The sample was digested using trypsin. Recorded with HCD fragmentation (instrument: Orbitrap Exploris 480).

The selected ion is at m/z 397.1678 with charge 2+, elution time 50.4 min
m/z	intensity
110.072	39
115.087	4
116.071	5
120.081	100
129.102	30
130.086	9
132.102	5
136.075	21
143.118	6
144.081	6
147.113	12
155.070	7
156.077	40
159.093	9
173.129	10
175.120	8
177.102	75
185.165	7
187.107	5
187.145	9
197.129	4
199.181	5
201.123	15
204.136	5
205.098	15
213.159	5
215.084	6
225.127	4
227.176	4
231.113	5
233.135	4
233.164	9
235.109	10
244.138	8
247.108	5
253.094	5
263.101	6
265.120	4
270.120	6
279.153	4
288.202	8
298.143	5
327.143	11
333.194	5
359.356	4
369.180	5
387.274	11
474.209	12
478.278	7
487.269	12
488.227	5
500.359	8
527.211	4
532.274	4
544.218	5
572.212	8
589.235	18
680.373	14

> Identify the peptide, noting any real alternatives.
GFDFGNH
Match probability: 0.95

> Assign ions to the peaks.
120.08 immonium F, 177.10 a2, 156.08 y1, 110.07 immonium H, 589.24 y5, 205.10 b2, 474.21 y4, 327.14 y3, 235.11 FD-CO internal, 572.21 y5-NH3, 270.12 y2, 263.10 FD internal, 253.09 y2-NH3

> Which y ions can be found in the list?
y1, y2, y3, y4 and y5.

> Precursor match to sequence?
The calculated m/z equals 397.1668; accordingly, the error equals +2.4 ppm.

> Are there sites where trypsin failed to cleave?
There are none.